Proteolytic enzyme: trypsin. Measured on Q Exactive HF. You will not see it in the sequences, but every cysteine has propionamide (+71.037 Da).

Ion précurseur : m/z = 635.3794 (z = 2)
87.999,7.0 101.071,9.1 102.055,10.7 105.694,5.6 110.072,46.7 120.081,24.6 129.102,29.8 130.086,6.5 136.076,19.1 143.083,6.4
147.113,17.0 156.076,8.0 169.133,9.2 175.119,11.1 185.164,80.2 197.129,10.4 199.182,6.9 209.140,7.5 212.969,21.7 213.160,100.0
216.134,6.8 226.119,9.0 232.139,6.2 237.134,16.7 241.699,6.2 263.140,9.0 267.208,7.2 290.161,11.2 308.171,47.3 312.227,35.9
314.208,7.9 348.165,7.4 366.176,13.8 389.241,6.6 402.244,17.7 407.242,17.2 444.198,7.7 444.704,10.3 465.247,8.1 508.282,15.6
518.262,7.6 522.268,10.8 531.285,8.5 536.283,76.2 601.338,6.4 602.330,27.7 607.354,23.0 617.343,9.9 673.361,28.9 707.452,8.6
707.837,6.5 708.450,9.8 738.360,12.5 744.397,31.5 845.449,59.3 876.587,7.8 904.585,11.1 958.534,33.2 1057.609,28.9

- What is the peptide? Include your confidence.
  VIVLTAAAQ(deam)GIGR - confident

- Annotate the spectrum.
  213.160: b2, 185.164: a2, 845.449: y9, 312.227: b3, 958.534: y10, 744.397: y8, 673.361: y7, 1057.609: y11, 602.330: y6, 402.244: y4, 175.119: y1, 531.285: y5, 314.208: int(VLT), 143.083: int(AA), 232.139: y2

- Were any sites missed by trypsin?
  None present.

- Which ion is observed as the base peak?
  The peak at m/z 213.160 is b2: the first 2 residues (VI), charge 1+.

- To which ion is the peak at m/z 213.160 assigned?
  m/z 213.160 = b2; the first 2 residues (VI), charge 1+.